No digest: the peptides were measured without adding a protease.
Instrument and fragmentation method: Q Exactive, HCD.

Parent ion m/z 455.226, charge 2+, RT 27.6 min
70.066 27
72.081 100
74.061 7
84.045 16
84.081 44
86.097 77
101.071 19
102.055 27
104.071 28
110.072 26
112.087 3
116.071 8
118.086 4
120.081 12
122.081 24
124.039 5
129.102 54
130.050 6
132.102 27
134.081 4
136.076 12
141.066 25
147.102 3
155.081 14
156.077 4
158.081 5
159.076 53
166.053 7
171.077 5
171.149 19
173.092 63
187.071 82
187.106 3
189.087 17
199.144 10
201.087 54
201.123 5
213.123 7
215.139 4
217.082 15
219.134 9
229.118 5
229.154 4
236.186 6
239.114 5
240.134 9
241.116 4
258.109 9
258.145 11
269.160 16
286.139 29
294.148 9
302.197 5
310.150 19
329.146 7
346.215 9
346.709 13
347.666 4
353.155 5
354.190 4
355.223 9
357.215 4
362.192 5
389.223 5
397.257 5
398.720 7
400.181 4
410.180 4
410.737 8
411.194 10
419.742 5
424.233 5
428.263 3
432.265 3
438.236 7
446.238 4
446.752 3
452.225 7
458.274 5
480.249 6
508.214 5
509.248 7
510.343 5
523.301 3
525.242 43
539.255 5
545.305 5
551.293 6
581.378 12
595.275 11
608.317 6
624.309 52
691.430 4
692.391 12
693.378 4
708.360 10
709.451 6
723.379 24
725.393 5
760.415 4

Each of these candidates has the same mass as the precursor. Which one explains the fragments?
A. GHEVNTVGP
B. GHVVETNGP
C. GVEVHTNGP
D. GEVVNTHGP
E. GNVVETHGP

Answer: D

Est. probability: 99%
Interpreted peaks:
70.066 immonium P
72.081 immonium V
74.061 immonium T
84.045 immonium E-H2O
102.055 immonium E
110.072 immonium H
116.071 y1
155.081 y2-H2O
159.076 a2
173.092 y2
187.071 b2
258.145 a3
286.139 b3
310.150 y3
353.155 internal NTH
362.192 y7++
410.180 internal NTHG
411.194 y4
452.225 internal VNTH
508.214 y5-NH3
525.242 y5
624.309 y6
723.379 y7
Likely also present: AEQALKHL, 2+, precursor 455.26. Ions: y1 132.102, b2 201.087, y2 269.160, b3 329.146, y3 397.257, b4 400.181, y4 510.343, y5 581.378